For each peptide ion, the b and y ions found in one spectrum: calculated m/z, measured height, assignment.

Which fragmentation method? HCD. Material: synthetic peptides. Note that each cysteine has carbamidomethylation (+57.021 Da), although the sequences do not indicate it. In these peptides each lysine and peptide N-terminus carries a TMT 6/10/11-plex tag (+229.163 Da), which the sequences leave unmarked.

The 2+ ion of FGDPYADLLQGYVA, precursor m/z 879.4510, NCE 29
189.123	175	y2
409.208	25	y4
537.267	75	y5
549.287	425	b3
646.340	75	b4
809.403	175	b5
880.440	225	b6
995.467	999	b7
1108.551	825	b8
1221.635	775	b9
1349.694	200	b10
1406.715	250	b11
1569.779	50	b12

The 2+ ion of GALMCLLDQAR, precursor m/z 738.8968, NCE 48
175.119	959	y1
246.156	150	y2
287.192	509	b1
358.229	859	b2
374.215	999	y3
471.313	829	b3
489.242	70	y4
602.353	519	b4
715.410	30	y6
762.384	310	b5
875.468	90	b6
1006.481	10	y8
1103.579	20	b8
1119.565	10	y9

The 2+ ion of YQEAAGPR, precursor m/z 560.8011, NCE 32
175.119	549	y1
272.172	140	y2
393.234	320	b1
400.230	120	y4
471.267	719	y5
521.292	200	b2
600.310	210	y6
650.335	699	b3
721.372	609	b4
728.369	529	y7
792.409	999	b5
849.430	879	b6
946.483	190	b7

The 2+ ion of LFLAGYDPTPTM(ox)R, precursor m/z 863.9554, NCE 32
175.119	60	y1
343.254	230	b1
490.323	210	b2
520.255	20	y4
603.407	200	b3
674.444	160	b4
718.355	509	y6
731.465	70	b5
894.529	70	b6
1009.556	999	b7
1053.467	30	y9
1124.504	40	y10
1207.656	60	b9
1237.588	20	y11
1384.657	40	y12

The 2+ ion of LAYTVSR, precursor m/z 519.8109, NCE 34
175.119	999	y1
262.151	120	y2
343.254	500	b1
361.219	60	y3
414.291	350	b2
462.267	110	y4
577.355	460	b3
625.330	230	y5
678.402	909	b4
696.367	599	y6
777.471	470	b5
864.503	340	b6

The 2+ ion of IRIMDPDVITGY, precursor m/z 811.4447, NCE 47
182.081	222	y1
239.103	141	y2
340.150	20	y3
343.254	111	b1
478.283	50	b6++
499.355	121	b2
535.797	716	b7++
585.331	10	b8++
612.439	30	b3
743.480	91	b4
858.507	999	b5
955.560	20	b6
1070.587	514	b7
1169.655	20	b8

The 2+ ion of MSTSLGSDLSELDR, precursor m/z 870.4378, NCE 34
175.119	999	y1
290.146	60	y2
361.211	410	b1
403.230	190	y3
448.243	240	b2
532.273	50	y4
549.290	190	b3
619.305	60	y5
636.322	280	b4
732.389	979	y6
749.406	230	b5
806.428	120	b6
847.416	90	y7
893.460	110	b7
934.448	50	y8
991.469	250	y9
1008.487	739	b8
1104.553	100	y10
1121.571	120	b9
1191.585	170	y11
1208.603	80	b10
1292.633	150	y12
1337.646	180	b11
1379.665	380	y13
1565.757	310	b13

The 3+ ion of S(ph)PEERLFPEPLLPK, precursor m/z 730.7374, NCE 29
376.276	170	y1
397.169	779	b1
398.778	160	y5++
454.707	140	b5++
473.328	879	y2
511.249	190	b6++
511.826	140	y7++
584.784	509	b7++
586.413	160	y3
623.264	130	b3
697.831	719	b9++
719.953	190	y10++
752.307	50	b4
784.474	320	y11++
796.549	589	y5
802.900	150	b11++
859.442	350	b12++
897.522	999	y13++
1022.645	160	y7

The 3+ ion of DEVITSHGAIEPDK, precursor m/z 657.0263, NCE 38
294.681	50	y3++
345.197	210	b1
376.276	999	y1
474.240	500	b2
491.303	130	y2
506.269	200	b7++
534.780	689	b8++
548.303	20	y8++
570.298	180	b9++
573.308	659	b3
588.355	779	y3
626.840	10	b10++
686.392	340	b4
691.362	10	b11++
717.398	140	y4
787.440	220	b5
830.482	80	y5
874.472	270	b6
901.519	30	y6
958.541	70	y7

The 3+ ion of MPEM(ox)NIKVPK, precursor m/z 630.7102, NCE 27
361.211	831	b1
376.276	137	y1
465.331	137	y4++
473.328	999	y2
521.873	105	y5++
572.397	179	y3
578.895	105	y6++
587.306	105	b3
652.412	32	y7++
659.867	116	b7++
709.401	84	b8++
765.460	284	y9++
848.384	21	b5
929.655	84	y4
1514.848	42	b9

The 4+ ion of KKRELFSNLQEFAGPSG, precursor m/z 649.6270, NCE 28
163.071	46	y2
260.124	465	y3
317.146	232	y4
388.183	46	y5
602.052	46	b9+++
644.738	186	b10+++
687.752	999	b11+++
736.775	697	b12+++
760.454	837	b13+++
779.461	953	b14+++
902.574	23	b9++
966.604	46	b10++
1031.125	116	b11++

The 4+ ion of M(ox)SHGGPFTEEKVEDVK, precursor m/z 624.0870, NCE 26
301.152	310	b3++
329.663	370	b4++
358.173	669	b5++
376.276	280	y1
406.700	50	b6++
475.344	280	y2
480.234	430	b7++
530.758	150	b8++
559.289	649	b11+++
590.371	340	y3
592.311	519	b12+++
593.670	809	y11+++
595.279	230	b9++
601.297	470	b3
612.677	90	y12+++
631.684	330	y13+++
635.326	679	b13+++
652.895	539	y7++
659.800	80	b10++
673.668	599	b14+++
677.370	70	y14+++
706.691	90	b15+++
715.339	380	b5
717.416	579	y8++
719.414	470	y4
767.940	999	y9++
818.482	200	y5
841.474	310	y10++
890.001	629	y11++
918.511	290	y12++
947.022	440	y13++

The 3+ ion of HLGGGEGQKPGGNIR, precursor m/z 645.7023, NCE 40
175.119	779	y1
184.118	70	b1++
288.203	50	y2
326.192	70	b5++
367.229	999	b1
459.267	70	y4
480.313	320	b2
485.803	70	y7++
516.289	80	y5
537.335	120	b3
578.343	310	y9++
594.356	60	b4
613.342	839	y6
651.378	110	b5
661.883	330	b9++
728.397	440	y13++
767.431	60	b12++
780.420	130	b6
784.939	529	y14++
824.452	180	b13++
880.994	150	b14++
965.500	160	b8
970.600	100	y7
1155.680	70	y9
1455.786	240	y13
1568.871	140	y14